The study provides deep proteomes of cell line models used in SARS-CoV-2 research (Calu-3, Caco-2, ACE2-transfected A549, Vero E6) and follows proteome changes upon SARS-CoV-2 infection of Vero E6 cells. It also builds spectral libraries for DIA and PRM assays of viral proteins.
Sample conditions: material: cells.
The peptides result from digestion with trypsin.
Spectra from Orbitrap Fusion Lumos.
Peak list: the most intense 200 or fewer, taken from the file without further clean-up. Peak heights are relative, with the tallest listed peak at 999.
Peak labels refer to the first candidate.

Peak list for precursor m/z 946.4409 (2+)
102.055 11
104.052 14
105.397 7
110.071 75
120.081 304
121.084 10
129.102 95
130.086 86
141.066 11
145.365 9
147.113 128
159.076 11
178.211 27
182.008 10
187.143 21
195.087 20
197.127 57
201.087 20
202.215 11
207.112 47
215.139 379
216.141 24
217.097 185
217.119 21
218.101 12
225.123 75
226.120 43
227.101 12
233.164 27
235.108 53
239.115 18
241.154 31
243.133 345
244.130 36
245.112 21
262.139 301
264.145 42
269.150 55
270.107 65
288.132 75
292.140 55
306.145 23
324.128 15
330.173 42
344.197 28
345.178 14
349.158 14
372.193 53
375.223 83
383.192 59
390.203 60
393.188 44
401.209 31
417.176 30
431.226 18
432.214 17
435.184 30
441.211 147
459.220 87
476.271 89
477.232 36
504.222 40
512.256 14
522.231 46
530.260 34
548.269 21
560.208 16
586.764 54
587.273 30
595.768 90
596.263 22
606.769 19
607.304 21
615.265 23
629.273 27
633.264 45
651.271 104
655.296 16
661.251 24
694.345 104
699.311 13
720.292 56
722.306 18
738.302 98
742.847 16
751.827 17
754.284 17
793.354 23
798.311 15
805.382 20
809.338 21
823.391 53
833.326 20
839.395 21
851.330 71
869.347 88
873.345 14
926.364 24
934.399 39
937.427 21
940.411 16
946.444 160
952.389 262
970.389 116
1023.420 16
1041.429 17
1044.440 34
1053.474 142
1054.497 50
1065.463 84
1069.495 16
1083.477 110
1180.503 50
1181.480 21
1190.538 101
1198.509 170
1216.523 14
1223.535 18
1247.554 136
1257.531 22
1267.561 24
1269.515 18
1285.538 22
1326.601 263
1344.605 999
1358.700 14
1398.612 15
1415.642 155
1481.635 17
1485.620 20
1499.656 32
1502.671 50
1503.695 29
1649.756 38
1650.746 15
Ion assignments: y1 (147.113) | y2 (262.139) | y3 (375.223) | y4 (476.271) | y5 (607.304) | y6 (694.345) | y7 (823.391) | y9 (1053.474) | y10 (1190.538) | y10^2 (595.768) | y11 (1247.554) | y12 (1344.605) | y13 (1415.642) | y14 (1502.671) | y15 (1649.756) | b2 (243.133) | b3 (390.203) | b4 (477.232) | b5 (548.269) | b8 (839.395) | b10 (1069.495) | y1-H2O (129.102) | y1-NH3 (130.086) | y2-H2O (244.130) | y2-NH3 (245.112) | y7-H2O (805.382) | y10-H2O^2 (586.764) | y12-H2O (1326.601) | y13-H2O^2 (699.311) | b2-H2O (225.123) | b3-H2O (372.193) | b4-H2O (459.220) | b5-H2O (530.260) | b12-H2O (1267.561) | b13-H2O (1398.612) | b14-H2O (1499.656) | a1 (102.055) | a2 (215.139) | precursor-H2O^2 (937.427) | precursor^2 (946.444) | int. SA-H2O (141.066) | int. SA (159.076) | int. GH (195.087) | int. FS-CO (207.112) | int. FS-H2O (217.097) | int. APG (226.120) | int. FS (235.108) | int. HT (239.115) | int. FSA-H2O (288.132) | int. PGH (292.140) | int. FSA (306.145) | int. PGHT (393.188) | int. PGHTE (522.231) | int. PGHTEE (651.271) | imm(M) (104.052) | imm(H) (110.071) | imm(F) (120.081) | imm(F) isotope (121.084) | a2 isotope (216.141) | int. FS-H2O isotope (218.101) | y15 isotope (1650.746)
Proposed sequence: ELFSAPGHTEESMTIDK
Assignment confidence: 99%
Mods: none
Share of listed intensity explained: 67%
Measured neutral mass: 1890.867 Da